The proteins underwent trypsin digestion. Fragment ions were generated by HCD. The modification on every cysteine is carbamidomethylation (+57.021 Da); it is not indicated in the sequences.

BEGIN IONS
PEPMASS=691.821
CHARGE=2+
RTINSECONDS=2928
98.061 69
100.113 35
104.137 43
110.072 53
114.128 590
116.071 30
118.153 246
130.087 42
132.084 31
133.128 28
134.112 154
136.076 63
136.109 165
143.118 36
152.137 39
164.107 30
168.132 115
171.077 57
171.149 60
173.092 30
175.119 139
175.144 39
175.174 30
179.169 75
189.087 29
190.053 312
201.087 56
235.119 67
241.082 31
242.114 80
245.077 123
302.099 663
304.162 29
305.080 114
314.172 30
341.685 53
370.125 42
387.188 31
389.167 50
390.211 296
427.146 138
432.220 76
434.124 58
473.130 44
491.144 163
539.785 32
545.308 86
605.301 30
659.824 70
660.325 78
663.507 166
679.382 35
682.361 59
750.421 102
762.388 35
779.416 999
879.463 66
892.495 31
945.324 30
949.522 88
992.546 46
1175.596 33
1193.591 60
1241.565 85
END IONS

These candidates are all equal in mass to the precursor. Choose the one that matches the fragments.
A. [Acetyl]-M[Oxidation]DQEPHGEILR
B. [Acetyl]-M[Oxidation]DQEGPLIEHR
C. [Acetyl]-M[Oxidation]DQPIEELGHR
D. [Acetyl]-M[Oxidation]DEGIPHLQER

[Acetyl]-M[Oxidation]DEGIPHLQER, choice D. Matched fragment ions of the b and y series: 5 for A, 5 for B, 5 for C and 16 for D.

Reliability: 0.99
Matched peaks:
110.072	imm. H
175.119	y1
190.053	b1
235.119	internal-PH
241.082	b2-CH4SO
245.077	internal-DE
302.099	internal-DEG
304.162	y2
305.080	b2
341.685	y5++
370.125	b3-CH4SO
390.211	y6++
427.146	b4-CH4SO
432.220	y3
434.124	b3
473.130	b4-H2O
491.144	b4
539.785	y9++
545.308	y4
605.301	internal-PHLQE
659.824	prec-CH4SO++
660.325	prec-CH4SO++ isotope
682.361	y5
762.388	y6-NH3
779.416	y6
892.495	y7
949.522	y8
1193.591	y10